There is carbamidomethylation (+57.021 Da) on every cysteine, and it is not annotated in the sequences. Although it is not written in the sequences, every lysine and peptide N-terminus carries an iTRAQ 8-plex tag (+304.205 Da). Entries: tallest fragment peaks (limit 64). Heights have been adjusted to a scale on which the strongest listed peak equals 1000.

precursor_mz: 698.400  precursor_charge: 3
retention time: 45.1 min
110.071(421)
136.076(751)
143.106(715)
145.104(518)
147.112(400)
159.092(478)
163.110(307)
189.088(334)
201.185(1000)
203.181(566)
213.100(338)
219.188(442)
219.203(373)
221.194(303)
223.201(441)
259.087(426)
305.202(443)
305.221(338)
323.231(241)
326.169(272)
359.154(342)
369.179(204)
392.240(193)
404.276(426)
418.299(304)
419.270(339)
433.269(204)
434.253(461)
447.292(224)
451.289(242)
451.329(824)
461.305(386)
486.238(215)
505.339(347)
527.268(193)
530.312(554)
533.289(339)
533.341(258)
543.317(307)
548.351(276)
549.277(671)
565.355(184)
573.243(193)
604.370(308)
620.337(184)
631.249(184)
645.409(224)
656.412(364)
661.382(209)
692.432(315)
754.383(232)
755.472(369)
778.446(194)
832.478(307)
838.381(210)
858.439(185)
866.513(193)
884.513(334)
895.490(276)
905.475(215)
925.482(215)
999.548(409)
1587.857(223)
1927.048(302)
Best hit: EDLKDEVLASIPR
Match probability: 90%
Alternatives: none
Chemical formula: C78[13C]14H157N23[15N]2O29 | Explained intensity: 11% | Cleavages seen: 6 of 12 | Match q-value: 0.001 | Protein match: Core Histone H2A/H2B/H3 domain-containing protein (Ahy_B06g081073, A0A444YK53) | Neutral mass: 2092.178 Da
Peaks accounted for: 434.253 (b1+), 543.317 (y5+), 549.277 (b2+), 755.472 (y7+), 884.513 (y8+), 999.548 (y9+)

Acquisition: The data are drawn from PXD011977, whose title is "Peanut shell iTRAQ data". Organism: Arachis hypogaea. Experimental condition: run type: fraction series; material: shell; extract: high-pH reversed-phase peptide fraction; itraq channels: mixed treatment conditions. Proteolytic enzyme: trypsin. Acquisition instrument: TripleTOF 5600.